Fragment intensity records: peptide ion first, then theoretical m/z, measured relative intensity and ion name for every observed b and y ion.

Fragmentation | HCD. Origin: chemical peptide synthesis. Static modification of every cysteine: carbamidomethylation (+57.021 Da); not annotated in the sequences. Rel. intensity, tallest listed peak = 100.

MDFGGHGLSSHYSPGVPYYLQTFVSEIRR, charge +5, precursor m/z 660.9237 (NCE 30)
[175.119,15] "y(1)"
[222.656,1] "y(3)++"
[247.075,6] "b(2)"
[330.693,2] "y(5)++"
[380.227,2] "y(6)++"
[444.304,4] "y(3)"
[453.761,6] "y(7)++"
[504.285,22] "y(8)++"
[557.967,35] "y(13)+++"
[563.740,10] "b(11)++"
[568.315,44] "y(9)++"
[576.260,2] "b(17)+++"
[624.857,65] "y(10)++"
[642.348,3] "y(16)+++"
[645.272,13] "b(12)++"
[660.379,7] "y(5)"
[688.788,32] "b(13)++"
[706.388,100] "y(11)++"
[737.314,3] "b(14)++"
[759.447,4] "y(6)"
[765.825,48] "b(15)++"
[787.920,60] "y(12)++"
[815.350,41] "b(8)"
[815.359,41] "b(16)++"
[836.446,71] "y(13)++"
[863.886,3] "b(17)++"
[906.516,3] "y(7)"
[945.417,5] "b(18)++"
[963.018,11] "y(16)++"
[989.415,2] "b(10)"
[1006.534,7] "y(17)++"
[1007.563,6] "y(8)"
[1026.949,2] "b(19)++"
[1088.065,2] "y(18)++"
[1126.474,4] "b(11)"
[1135.622,1] "y(9)"
[1289.537,4] "b(12)"
[1376.569,6] "b(13)"
[1629.711,2] "b(16)"

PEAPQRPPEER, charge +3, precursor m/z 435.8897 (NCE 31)
[175.119,13] "y(1)"
[227.103,24] "b(2)"
[298.140,9] "b(3)"
[304.162,10] "y(2)"
[392.209,6] "y(6)++"
[504.765,45] "y(8)++"
[540.283,100] "y(9)++"
[604.805,66] "y(10)++"
[627.310,7] "y(5)"

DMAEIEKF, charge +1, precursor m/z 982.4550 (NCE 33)
[166.086,4] "y(1)"
[247.075,100] "b(2)"
[294.181,37] "y(2)"
[318.112,88] "b(3)"
[423.224,13] "y(3)"
[447.154,78] "b(4)"
[536.308,11] "y(4)"
[560.238,9] "b(5)"
[665.350,3] "y(5)"
[689.281,1] "b(6)"
[736.388,3] "y(6)"

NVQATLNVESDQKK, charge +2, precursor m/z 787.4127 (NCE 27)
[147.113,9] "y(1)"
[214.119,48] "b(2)"
[275.208,8] "y(2)"
[342.177,56] "b(3)"
[403.266,16] "y(3)"
[413.214,32] "b(4)"
[514.262,16] "b(5)"
[518.293,6] "y(4)"
[530.785,2] "y(9)++"
[581.309,5] "y(10)++"
[605.325,24] "y(5)"
[616.828,6] "y(11)++"
[627.346,8] "b(6)"
[680.857,100] "y(12)++"
[730.391,20] "y(13)++"
[734.368,39] "y(6)"
[741.389,7] "b(7)"
[833.436,24] "y(7)"
[840.457,11] "b(8)"
[947.479,70] "y(8)"
[969.500,2] "b(9)"
[1060.563,48] "y(9)"
[1161.611,80] "y(10)"
[1171.559,3] "b(11)"
[1232.648,88] "y(11)"
[1299.618,1] "b(12)"
[1360.707,52] "y(12)"

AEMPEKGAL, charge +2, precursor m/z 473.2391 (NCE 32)
[132.102,16] "y(1)"
[201.087,93] "b(2)"
[307.679,34] "y(6)++"
[373.199,9] "y(7)++"
[388.255,33] "y(4)"
[517.298,27] "y(5)"
[614.351,100] "y(6)"
[745.391,26] "y(7)"

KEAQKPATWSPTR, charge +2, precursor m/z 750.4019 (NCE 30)
[175.119,5] "y(1)"
[329.182,5] "b(3)"
[457.241,5] "b(4)"
[460.251,6] "y(4)"
[522.285,5] "y(9)++"
[585.336,37] "b(5)"
[621.833,12] "y(11)++"
[686.354,12] "y(12)++"
[915.468,100] "y(8)"
[1043.563,18] "y(9)"
[1171.622,9] "y(10)"
[1242.659,8] "y(11)"
[1371.702,4] "y(12)"

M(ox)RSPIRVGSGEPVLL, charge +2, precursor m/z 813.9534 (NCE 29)
[132.102,2] "y(1)"
[245.186,23] "y(2)"
[304.144,14] "b(2)"
[391.176,10] "b(3)"
[441.307,26] "y(4)"
[457.255,4] "b(8)++"
[500.771,3] "b(9)++"
[529.282,5] "b(10)++"
[593.803,100] "b(11)++"
[691.864,16] "b(13)++"
[740.436,17] "y(14)++"
[748.406,34] "b(14)++"
[757.414,72] "b(6)"
[1236.731,20] "y(12)"
[1323.763,23] "y(13)"

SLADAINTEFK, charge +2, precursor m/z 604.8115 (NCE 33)
[147.113,6] "y(1)"
[201.123,80] "b(2)"
[272.160,10] "b(3)"
[294.181,20] "y(2)"
[387.187,7] "b(4)"
[423.224,8] "y(3)"
[458.225,7] "b(5)"
[524.271,20] "y(4)"
[571.309,1] "b(6)"
[638.314,42] "y(5)"
[751.398,28] "y(6)"
[822.436,36] "y(7)"
[937.463,51] "y(8)"
[1008.500,100] "y(9)"

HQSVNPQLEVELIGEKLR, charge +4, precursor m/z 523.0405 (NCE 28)
[175.119,3] "y(1)"
[266.125,20] "b(2)"
[288.203,2] "y(2)"
[301.685,3] "y(5)++"
[332.164,13] "b(6)++"
[353.157,9] "b(3)"
[358.227,8] "y(6)++"
[396.193,4] "b(7)++"
[414.769,2] "y(7)++"
[416.298,3] "y(3)"
[452.225,23] "b(4)"
[452.735,2] "b(8)++"
[479.290,9] "y(8)++"
[508.631,73] "y(13)+++"
[528.824,25] "y(9)++"
[545.341,4] "y(4)"
[566.268,100] "b(5)"
[593.346,42] "y(10)++"
[602.362,45] "y(5)"
[649.888,72] "y(11)++"
[663.321,4] "b(6)"
[713.917,8] "y(12)++"
[715.446,27] "y(6)"
[762.443,17] "y(13)++"
[791.379,10] "b(7)"
[828.530,10] "y(7)"
[957.573,12] "y(8)"
[1056.641,3] "y(9)"

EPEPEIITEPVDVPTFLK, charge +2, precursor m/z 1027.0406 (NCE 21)
[147.113,4] "y(1)"
[227.103,10] "b(2)"
[260.197,6] "y(2)"
[356.145,9] "b(3)"
[407.265,2] "y(3)"
[453.198,1] "b(4)"
[508.313,1] "y(4)"
[582.241,3] "b(5)"
[605.366,54] "y(5)"
[695.325,13] "b(6)"
[704.434,18] "y(6)"
[808.409,12] "b(7)"
[819.461,7] "y(7)"
[849.472,46] "y(15)++"
[909.456,4] "b(8)"
[913.993,7] "y(16)++"
[918.529,1] "y(8)"
[962.519,2] "y(17)++"
[1015.582,100] "y(9)"
[1038.499,15] "b(9)"
[1144.625,24] "y(10)"
[1234.620,2] "b(11)"
[1245.672,75] "y(11)"
[1349.647,5] "b(12)"
[1358.757,57] "y(12)"
[1448.716,6] "b(13)"
[1471.841,10] "y(13)"
[1697.936,8] "y(15)"

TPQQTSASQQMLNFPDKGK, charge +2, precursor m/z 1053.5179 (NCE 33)
[204.134,7] "y(2)"
[327.166,9] "b(3)"
[332.229,27] "y(3)"
[455.225,30] "b(4)"
[544.309,100] "y(5)"
[691.377,27] "y(6)"
[805.420,31] "y(7)"
[918.504,24] "y(8)"
[954.468,6] "y(17)++"
[1002.994,25] "y(18)++"
[1049.545,9] "y(9)"
[1057.491,7] "b(10)"
[1392.694,18] "y(12)"
[1463.731,8] "y(13)"

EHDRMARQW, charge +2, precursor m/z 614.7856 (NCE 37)
[267.109,73] "b(2)"
[424.221,100] "y(6)++"
[448.711,93] "b(7)++"
[512.741,87] "b(8)++"
[550.264,83] "y(8)++"
[560.294,30] "y(4)"
[691.334,76] "y(5)"